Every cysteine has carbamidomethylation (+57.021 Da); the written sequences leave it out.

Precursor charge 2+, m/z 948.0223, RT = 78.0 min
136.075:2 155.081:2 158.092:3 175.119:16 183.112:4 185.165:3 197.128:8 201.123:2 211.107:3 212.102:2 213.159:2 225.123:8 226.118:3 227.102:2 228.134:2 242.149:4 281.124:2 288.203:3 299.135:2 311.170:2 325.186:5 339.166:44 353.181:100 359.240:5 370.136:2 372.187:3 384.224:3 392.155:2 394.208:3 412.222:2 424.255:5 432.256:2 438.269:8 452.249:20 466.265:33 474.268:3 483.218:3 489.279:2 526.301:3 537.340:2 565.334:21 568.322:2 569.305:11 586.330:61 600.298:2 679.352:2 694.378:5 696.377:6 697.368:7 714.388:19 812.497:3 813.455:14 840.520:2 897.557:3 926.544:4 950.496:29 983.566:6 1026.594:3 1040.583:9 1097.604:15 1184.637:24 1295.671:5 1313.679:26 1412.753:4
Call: QVQLVETGGGLVQPGGSLR [99%]
Elemental formula: C81H139N25O27
Monoisotopic mass: 1894.0272 Da
Error: +1.5 ppm
Explained intensity: 47%
Backbone bonds with an ion: 12 of 18
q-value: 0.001
Precursor neutral mass: 1894.030 Da
Order taken from the database: Q1-V2, Q3-T7, G16-S17
Fragment annotation: y1 175.119; y2 288.203; y4 432.256; y5 489.279; y6 586.330; y7 714.388; y8 813.455; y9 926.544; y10 983.566; y11 1040.583; y12 1097.604; b2 228.134; y1-17 158.092; y6-18 568.322; y6-17 569.305; y7-18 696.377; y7-17 697.368; b2-17 211.107; b3-17 339.166; b4-17 452.249; int(PG) 155.081; int(SL-18) 183.112; int(LV-28) 185.165; int(SL) 201.123; int(PGG) 212.102; int(LV) 213.159; int(QP) 226.118; int(QL) 242.149; int(PGGS) 299.135; int(VQP) 325.186; int(LVQP) 438.269

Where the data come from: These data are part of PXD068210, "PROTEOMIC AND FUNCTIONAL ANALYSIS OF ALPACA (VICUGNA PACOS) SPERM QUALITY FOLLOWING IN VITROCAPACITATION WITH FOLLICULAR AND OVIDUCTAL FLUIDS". The origin of the sample is Vicugna pacos. Fluids centrifuged and filtered; 20 µg protein run into 10% SDS-PAGE, Coomassie stained, lane excised, reduced, alkylated, trypsin in-gel digested, Zip-Tip C18 desalted; nanoLC (EASY-nLC 1000) on Q Exactive, data-dependent MS/MS. Sample details: material: follicular fluid; time: preovulatory (7-9 mm follicles). Protein digestion was performed with trypsin. Spectra were recorded on Q Exactive using HCD fragmentation.